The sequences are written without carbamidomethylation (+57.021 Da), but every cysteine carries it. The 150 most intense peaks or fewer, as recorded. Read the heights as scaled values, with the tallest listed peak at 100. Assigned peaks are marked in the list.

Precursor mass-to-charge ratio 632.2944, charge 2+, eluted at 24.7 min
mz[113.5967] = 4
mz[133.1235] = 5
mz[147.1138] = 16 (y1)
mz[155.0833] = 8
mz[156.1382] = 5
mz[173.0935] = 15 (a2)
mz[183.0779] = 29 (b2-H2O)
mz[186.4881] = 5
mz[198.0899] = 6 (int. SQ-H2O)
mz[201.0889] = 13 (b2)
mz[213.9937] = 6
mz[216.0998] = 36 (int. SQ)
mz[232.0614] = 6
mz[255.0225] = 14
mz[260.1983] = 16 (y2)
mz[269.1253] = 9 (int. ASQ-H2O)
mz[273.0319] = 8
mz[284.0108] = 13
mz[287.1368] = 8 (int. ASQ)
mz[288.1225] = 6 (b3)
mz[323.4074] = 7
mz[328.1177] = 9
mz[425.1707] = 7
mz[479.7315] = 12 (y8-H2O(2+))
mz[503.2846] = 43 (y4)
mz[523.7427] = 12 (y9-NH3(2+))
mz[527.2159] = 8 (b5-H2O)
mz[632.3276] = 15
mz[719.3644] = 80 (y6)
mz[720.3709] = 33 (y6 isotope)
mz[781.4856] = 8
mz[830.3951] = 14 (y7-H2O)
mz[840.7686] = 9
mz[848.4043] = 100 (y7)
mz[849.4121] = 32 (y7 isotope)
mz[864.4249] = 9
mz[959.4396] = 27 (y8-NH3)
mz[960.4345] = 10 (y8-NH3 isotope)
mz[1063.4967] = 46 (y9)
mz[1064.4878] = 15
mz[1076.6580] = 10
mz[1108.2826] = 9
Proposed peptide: EASQESENELK, near certain
Precursor error: +9.2 ppm | Cleavages seen: 7 of 10 | From protein: Oxidized low-density lipoprotein receptor 1 (OLR1, P78380) | Protein positions: 93-103 | Order taken from the database: E1-A2, S6-E7, N8-E9

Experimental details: Sampled organism(s): Homo sapiens. The fragments were produced by HCD.